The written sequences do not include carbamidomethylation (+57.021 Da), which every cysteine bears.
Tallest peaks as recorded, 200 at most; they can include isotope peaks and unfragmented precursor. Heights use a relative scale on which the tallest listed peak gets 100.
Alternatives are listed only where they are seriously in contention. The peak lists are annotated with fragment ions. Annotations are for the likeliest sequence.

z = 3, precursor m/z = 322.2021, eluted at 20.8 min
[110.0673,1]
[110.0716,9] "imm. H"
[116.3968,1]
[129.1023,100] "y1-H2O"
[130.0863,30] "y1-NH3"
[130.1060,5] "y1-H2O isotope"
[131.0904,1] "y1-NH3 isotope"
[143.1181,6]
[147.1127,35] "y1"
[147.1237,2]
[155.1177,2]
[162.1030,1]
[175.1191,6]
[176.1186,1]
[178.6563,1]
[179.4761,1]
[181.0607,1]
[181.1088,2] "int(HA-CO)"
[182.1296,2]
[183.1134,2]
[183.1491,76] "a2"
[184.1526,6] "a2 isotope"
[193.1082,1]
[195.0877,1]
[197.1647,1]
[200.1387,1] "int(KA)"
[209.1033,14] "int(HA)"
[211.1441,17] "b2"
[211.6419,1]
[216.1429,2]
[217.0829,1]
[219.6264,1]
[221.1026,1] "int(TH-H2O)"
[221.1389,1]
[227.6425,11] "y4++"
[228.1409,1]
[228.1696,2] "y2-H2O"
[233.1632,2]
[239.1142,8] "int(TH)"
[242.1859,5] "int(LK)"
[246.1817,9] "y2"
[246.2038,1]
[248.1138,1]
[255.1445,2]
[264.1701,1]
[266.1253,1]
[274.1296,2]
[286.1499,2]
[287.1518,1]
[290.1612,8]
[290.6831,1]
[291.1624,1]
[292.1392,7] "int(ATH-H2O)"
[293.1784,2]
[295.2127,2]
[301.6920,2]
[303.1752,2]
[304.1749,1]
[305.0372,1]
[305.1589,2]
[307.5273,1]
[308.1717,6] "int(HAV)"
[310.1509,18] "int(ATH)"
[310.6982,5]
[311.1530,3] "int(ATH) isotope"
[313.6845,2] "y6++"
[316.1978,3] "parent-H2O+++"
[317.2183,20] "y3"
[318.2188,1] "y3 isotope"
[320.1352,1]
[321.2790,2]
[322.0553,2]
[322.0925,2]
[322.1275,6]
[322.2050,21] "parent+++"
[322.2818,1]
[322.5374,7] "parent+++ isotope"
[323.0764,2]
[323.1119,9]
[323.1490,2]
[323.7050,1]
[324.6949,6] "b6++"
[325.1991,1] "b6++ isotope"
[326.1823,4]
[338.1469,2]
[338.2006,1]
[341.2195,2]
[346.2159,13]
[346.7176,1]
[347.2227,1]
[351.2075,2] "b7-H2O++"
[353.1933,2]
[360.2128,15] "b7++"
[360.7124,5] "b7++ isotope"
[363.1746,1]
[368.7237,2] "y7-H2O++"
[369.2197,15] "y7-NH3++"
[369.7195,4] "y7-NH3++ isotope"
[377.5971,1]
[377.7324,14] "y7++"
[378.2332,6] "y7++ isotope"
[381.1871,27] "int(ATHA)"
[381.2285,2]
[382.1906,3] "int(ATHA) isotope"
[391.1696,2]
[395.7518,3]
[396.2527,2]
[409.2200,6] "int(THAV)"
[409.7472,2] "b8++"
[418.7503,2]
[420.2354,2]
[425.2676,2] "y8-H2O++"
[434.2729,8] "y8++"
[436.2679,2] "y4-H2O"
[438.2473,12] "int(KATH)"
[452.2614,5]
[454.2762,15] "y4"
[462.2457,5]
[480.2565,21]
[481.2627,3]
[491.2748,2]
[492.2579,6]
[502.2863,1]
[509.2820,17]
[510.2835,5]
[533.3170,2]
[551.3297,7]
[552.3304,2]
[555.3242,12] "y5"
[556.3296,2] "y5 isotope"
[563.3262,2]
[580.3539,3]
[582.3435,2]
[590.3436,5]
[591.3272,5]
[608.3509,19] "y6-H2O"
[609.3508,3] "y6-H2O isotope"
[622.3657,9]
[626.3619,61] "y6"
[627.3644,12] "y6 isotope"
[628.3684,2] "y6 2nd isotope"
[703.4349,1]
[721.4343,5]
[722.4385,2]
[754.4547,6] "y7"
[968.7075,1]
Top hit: PLKATHAVK (very high)
Modified residues: none; Molecular formula: C44H77N13O11; Theoretical neutral mass: 963.5866 Da; Explained intensity: 73%; From protein: Ceramide transfer protein (CERT1, Q9Y5P4); Protein positions: 443-451; Taxon: Homo sapiens

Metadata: Derived from Homo sapiens. Ion dissociation was performed by HCD.